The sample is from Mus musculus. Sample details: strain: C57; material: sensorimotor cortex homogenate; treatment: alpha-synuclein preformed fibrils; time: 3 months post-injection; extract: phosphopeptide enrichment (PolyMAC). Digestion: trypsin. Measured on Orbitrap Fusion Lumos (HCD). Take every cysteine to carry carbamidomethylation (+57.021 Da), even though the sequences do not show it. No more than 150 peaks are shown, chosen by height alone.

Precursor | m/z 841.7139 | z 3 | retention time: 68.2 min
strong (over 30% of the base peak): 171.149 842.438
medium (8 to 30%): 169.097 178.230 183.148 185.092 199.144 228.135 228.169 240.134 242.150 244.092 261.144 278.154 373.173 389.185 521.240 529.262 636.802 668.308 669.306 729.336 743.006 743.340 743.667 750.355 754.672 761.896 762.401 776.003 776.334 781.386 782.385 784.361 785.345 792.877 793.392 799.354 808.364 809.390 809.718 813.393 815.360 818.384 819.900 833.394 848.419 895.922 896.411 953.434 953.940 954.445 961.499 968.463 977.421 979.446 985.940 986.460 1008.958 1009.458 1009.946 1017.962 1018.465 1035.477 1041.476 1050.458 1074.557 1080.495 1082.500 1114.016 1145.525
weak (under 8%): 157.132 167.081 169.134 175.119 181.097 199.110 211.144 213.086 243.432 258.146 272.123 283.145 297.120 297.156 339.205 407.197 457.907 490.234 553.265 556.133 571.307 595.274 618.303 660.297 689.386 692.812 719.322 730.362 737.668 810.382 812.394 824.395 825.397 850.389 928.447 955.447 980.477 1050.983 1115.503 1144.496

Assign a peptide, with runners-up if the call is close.
VVKEDGVMS(+79.97)PEKTM(+15.99)DIFNEMK
Reliability: 95%

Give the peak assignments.
a2 171.149, b2 199.144, internal-DGV 272.123, y2 278.154, internal-KED 373.173, y3-H2O 389.185, y3 407.197, y4 521.240, b5 571.307, y10^2 636.802, y5 668.308, y5 isotope 669.306, y11-NH3^2 692.812, y6 781.386, y6 isotope 782.385, y13-H3PO4^2 784.361, y7 896.411, b18-NH3^2 1050.458, y9-CH4SO 1080.495, y19-H3PO4^2 1114.016, y9 1144.496

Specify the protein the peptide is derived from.
Reticulon-4 (Rtn4, Q99P72), residues 336 to 356.